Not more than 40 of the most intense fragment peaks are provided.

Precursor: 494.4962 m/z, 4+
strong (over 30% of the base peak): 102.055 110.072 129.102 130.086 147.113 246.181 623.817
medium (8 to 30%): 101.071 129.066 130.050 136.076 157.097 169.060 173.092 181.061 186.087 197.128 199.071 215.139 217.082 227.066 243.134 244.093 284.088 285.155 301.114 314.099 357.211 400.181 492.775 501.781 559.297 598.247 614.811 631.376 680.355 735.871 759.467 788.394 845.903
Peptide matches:
* VGQDSELEN(deam)QDKKQEVK (95%)
* VGQDSELENQ(deam)DKKQEVK (5%)
The site of the modification is ambiguous.
Modified residues: deamidation on N9
Molecular formula: C81H135N23O34
Calculated monoisotopic mass: 1973.9542 Da
Mass error: +0.8 ppm
Share of listed intensity explained: 79%
Backbone bonds with an ion: 11 of 16
Species: Homo sapiens
Neutral mass: 1973.956 Da
Ions assigned (best match): immonium Q = 101.071, immonium E = 102.055, a2 = 129.102, y1-NH3 = 130.086, y1 = 147.113, b2 = 157.097, internal GQ = 186.087, internal SE-H2O = 199.071, internal EL-CO = 215.139, internal SE = 217.082, internal EL = 243.134, internal QD = 244.093, y2 = 246.181, b3 = 285.155, internal GQD = 301.114, y3-H2O = 357.211, b4 = 400.181, y8-H2O²⁺ = 492.775, y8²⁺ = 501.781, y9²⁺ = 559.297, b6-H2O = 598.247, y10-H2O²⁺ = 614.811, y10²⁺ = 623.817, y5 = 631.376, y11²⁺ = 680.355, y12-H2O²⁺ = 735.871, y6 = 759.467, y13²⁺ = 788.394, y14²⁺ = 845.903

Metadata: Sampled organism(s): Homo sapiens. Conditions of this sample: run type: fraction series; material: post-mortem brain tissue; clinical group: dementia; fraction: ERLIC fraction 12. Protein digestion was performed with trypsin. MS2 fragmentation method: HCD.